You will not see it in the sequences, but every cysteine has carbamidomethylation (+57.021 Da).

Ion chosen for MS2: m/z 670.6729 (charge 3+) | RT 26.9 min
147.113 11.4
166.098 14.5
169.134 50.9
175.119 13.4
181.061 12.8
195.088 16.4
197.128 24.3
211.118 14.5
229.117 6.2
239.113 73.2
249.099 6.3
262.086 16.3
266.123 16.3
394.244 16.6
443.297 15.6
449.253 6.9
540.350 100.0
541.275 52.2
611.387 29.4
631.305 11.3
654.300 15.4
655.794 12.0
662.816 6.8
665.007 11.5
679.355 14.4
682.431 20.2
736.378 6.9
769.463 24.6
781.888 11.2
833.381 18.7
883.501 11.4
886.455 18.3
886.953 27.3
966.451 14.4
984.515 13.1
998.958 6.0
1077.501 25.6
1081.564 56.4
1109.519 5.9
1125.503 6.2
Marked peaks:
  147.113 y1
  443.297 y4
  540.350 y5
  611.387 y6
  682.431 y7
  769.463 y8
  883.501 y9
  886.455 y18²⁺
  239.113 b2
  449.253 b4
  679.355 b6-H2O
  736.378 b7-H2O
  655.794 b13-H2O²⁺
  211.118 a2
  665.007 precursor-NH3³⁺
  394.244 internal PPAK
  631.305 internal PITFGN(+0.98)
  886.953 y18²⁺ iso1
Plausible peptides:
#1 HTPITFGN(+0.98)GNSNSAAPPAKK (confidence 70%)
#2 HTPITFGNGN(+0.98)SNSAAPPAKK (confidence 15%)
Source protein: Apoptosis inhibitor 5 (A0A7M7Q944) | Position in protein: 458-477 | Species: Nasonia vitripennis

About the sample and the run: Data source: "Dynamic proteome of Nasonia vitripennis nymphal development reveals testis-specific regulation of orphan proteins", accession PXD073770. Organism(s): Nasonia vitripennis. The enzyme used for digestion was trypsin. Which instrument? Q Exactive HF.